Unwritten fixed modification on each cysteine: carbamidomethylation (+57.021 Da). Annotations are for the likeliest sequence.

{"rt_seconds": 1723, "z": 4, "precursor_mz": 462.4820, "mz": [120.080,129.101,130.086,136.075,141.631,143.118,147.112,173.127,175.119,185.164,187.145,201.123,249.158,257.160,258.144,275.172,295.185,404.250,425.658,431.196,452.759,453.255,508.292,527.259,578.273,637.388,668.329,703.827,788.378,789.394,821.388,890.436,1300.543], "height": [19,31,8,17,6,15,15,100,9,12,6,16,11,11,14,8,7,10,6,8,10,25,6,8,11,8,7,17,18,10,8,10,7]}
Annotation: y1 +K = 147.112 | y2 +Q = 275.172 | y4 +HD = 527.259 | y7 +SYL = 890.436 | y9^2 +HQ = 578.273 | y13^2 = 788.378 | b2 +SL = 201.123 | y1-H2O = 129.101 | y1-NH3 = 130.086 | y2-H2O = 257.160 | y2-NH3 = 258.144 | a2 = 173.127 | imm(Y) = 136.075
ID: SLAGLSYHQSYLHDQK [90%]
PTMs: none
Chemical formula: C82H123N23O26
Calculated mass: 1845.9010 Da
Precursor error: -1.1 ppm
Explained intensity: 56%
Backbone bonds with an ion: 7 of 15
Protein match: Zinc finger protein dpff-1 (dpff-1, Q09477)
Residues: 223-238
Taxon: Caenorhabditis elegans
Precursor neutral mass: 1845.899 Da
Residues the ladder does not order: S1-L2, G4-Y7, H8-Q9, S10-L12, H13-D14

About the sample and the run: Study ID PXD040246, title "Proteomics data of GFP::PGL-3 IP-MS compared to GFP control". Sample: Caenorhabditis elegans. Experimental condition: material: embryos; treatment: heat stress (26 °C); extract: GFP-Trap immunoprecipitation. Proteolytic enzyme: trypsin. For these measurements the instrument was Orbitrap Exploris 480 and fragmentation was done by HCD.